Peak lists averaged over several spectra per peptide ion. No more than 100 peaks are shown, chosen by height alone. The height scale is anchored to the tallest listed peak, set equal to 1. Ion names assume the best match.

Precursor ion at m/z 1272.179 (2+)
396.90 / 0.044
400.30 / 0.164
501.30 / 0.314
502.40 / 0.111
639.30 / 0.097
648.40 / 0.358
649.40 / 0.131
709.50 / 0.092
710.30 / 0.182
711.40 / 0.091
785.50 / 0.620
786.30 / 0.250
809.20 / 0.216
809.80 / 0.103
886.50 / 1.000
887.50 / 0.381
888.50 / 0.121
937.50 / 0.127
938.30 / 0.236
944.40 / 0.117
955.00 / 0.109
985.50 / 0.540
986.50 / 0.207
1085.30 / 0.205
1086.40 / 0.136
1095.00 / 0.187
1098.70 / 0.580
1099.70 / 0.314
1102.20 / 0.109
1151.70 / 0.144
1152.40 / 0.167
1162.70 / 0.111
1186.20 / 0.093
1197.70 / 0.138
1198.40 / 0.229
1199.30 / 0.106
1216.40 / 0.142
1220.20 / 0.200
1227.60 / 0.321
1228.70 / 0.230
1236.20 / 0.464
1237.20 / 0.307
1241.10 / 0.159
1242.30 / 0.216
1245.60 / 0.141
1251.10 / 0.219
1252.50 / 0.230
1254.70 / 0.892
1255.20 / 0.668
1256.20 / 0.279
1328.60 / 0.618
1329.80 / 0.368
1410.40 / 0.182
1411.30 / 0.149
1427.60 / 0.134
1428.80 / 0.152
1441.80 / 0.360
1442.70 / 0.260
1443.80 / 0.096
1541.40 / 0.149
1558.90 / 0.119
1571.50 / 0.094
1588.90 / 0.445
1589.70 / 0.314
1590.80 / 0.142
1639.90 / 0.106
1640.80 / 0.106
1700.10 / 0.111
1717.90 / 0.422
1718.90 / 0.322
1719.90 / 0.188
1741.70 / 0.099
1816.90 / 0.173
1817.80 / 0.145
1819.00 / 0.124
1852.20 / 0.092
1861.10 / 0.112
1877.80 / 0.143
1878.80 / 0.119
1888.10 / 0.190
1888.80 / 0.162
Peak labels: y3 400.30, y4 501.30, y5 648.40, y6 785.50, y7 886.50, y8 985.50, y9 1098.70, y10 1227.60, y11 1328.60, y12 1441.80, y13 1588.90, y14 1717.90, y15 1816.90, y16 1888.10, y19++ 1095.00, y20++ 1151.70, b14 1558.90, b6-NH3 639.30, b7-H2O 709.50, b7-NH3 710.30, b9-H2O 937.50, b11-H2O 1197.70, b13-NH3 1428.80, b15-H2O 1639.90, y4 13C 502.40, y5 13C 649.40, b7-NH3 13C 711.40, y7 13C 887.50, y8 13C 986.50, y9 13C 1099.70, y10 13C 1228.70, y12 13C 1442.70, b15-H2O 13C 1640.80, y14 13C 1718.90, y15 13C 1817.80
Call: QILTAEAVEFLTELVTHFTPQR
Conf.: 0.99
Other contenders: n/a
PTMs: none
Theoretical neutral mass: 2542.3431 Da
Bonds covered: 16 of 21
Protein: Malate synthase A (aceB, P08997)
Location: 23-44
Taxon: Escherichia coli
Stretches of unproven order: Q1-I2, T4-E6, P20-R22

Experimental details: The biological source of the sample is Escherichia coli. Fragmentation = CID. MS2 resolution: low (0.5 m/z tolerance).